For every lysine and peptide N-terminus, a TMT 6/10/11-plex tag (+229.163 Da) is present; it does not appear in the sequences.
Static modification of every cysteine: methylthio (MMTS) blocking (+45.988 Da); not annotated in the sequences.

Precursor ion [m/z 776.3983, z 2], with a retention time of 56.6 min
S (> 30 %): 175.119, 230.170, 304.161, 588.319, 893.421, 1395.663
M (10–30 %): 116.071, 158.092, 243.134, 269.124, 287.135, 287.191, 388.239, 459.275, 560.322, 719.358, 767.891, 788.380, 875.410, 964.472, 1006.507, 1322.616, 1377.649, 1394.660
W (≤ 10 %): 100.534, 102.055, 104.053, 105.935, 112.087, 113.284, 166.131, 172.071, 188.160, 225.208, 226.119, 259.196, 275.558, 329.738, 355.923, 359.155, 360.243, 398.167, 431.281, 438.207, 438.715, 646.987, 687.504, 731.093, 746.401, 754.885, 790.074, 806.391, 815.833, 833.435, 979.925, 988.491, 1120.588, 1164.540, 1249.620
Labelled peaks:
immonium E 102.055
immonium M 104.053
immonium R-NH3 112.087
y1-NH3 158.092
y1 175.119
intact tag 230.170
int LE 243.134
a1 259.196
y2-NH3 287.135
b1 287.191
y2 304.161
a2 360.243
b2 388.239
a3 431.281
b3 459.275
a4 560.322
b4 588.319
b5 719.358
y6 746.401
parent-NH3++ 767.891
b6-H2O 788.380
b6 806.391
y7 833.435
b7-H2O 875.410
b7 893.421
y8 964.472
b8-H2O 988.491
b8 1006.507
Suggested sequence: GTAEMSSILEER - secure, 99%
Elemental formula: C61[13C]4H111N16[15N]O24S; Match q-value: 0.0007; Measured neutral mass: 1550.782 Da; Specificity: one end was not made by the enzyme; Order taken from the database: L9-E10

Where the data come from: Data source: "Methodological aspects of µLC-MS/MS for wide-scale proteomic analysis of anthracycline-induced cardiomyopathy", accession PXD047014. The sample under study is from Oryctolagus cuniculus. Conditions of this sample: strain: New Zealand White; material: left ventricular myocardium; tmt channels: daunorubicin-treated and saline control, 3 animals each. Protein cleavage by trypsin. Instrument = Q Exactive; fragmentation = HCD.